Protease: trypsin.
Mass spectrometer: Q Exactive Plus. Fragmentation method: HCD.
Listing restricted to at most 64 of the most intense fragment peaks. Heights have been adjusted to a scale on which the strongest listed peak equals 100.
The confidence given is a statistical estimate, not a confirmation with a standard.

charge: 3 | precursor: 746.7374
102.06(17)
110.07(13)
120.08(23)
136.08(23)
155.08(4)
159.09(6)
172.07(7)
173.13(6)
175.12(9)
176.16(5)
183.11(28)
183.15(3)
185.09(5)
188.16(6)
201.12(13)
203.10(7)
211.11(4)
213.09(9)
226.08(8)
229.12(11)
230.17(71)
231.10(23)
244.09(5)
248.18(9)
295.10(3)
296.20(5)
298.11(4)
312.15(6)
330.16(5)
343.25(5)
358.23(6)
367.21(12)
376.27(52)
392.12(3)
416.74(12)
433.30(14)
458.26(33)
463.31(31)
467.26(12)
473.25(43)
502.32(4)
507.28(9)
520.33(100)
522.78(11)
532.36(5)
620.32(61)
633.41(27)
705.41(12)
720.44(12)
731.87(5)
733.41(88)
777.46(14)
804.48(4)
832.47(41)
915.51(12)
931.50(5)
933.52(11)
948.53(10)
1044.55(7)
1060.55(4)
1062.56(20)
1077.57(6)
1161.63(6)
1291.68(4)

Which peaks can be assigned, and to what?
102.06: immonium E
120.08: immonium F
172.07: int. NG
173.13: int. VT-28
183.11: int. VT-18
201.12: int. VT
203.10: int. TE-28
211.11: int. EV-18
213.09: int. TE-18
226.08: int. EN-18
229.12: int. EV
230.17: intact tag
231.10: int. TE
244.09: int. EN
312.15: int. VTE-18
330.16: int. VTE
358.23: b2
376.27: y1
463.31: y2
473.25: b3
502.32: y3-18
520.33: y3
620.32: b4
633.41: y4
705.41: a5
720.44: y5
733.41: b5
777.46: y6
804.48: a6
832.47: b6
915.51: b7-18
931.50: y8-17
933.52: b7
948.53: y8
1044.55: b8-18
1060.55: y9-17
1062.56: b8
1077.57: y9
1161.63: b9

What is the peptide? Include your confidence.
(tmt)-GADFLVTEVENGGSLGSK(tmt)
Confidence: very high

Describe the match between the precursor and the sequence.
The calculated m/z comes out at 746.7388, for an error of -1.9 ppm.

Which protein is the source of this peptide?
Pyruvate kinase PKM (Pkm, P52480), residues 189 to 206.

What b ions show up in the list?
b2, b3, b4, b5, b6, b7, b8 and b9.

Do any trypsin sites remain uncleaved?
There are none.